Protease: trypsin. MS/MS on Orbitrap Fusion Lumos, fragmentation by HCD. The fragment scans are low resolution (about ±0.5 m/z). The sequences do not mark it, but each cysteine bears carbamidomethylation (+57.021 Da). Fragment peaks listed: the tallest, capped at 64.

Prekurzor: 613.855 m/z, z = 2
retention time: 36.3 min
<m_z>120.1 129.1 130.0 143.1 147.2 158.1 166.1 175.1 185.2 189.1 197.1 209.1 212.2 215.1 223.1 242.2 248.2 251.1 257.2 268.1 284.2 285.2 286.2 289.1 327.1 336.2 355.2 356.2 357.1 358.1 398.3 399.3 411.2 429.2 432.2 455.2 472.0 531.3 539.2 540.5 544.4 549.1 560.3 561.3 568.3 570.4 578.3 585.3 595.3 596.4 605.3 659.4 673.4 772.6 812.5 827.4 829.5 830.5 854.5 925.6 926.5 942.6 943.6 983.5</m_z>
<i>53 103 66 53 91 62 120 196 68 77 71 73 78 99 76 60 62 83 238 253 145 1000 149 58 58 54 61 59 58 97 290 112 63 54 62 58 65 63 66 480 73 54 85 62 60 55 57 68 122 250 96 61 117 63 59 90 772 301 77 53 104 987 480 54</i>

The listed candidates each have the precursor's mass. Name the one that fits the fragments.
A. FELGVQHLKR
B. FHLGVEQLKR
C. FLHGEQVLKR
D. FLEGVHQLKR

B fits best. The counts of b and y ions that match are 2 for A, 11 for B, 7 for C and 3 for D.

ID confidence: 0.99
Peak annotations:
mz,ion
158.1,y1-NH3
175.1,y1
257.2,a2
268.1,b2-NH3
285.2,b2
398.3,b3
455.2,b4
472.0,y8 2+
540.5,y9 2+
544.4,y4
673.4,y5
772.6,y6
812.5,y7-NH3
829.5,y7
830.5,y7 isotope
925.6,y8-NH3
942.6,y8
943.6,y8 isotope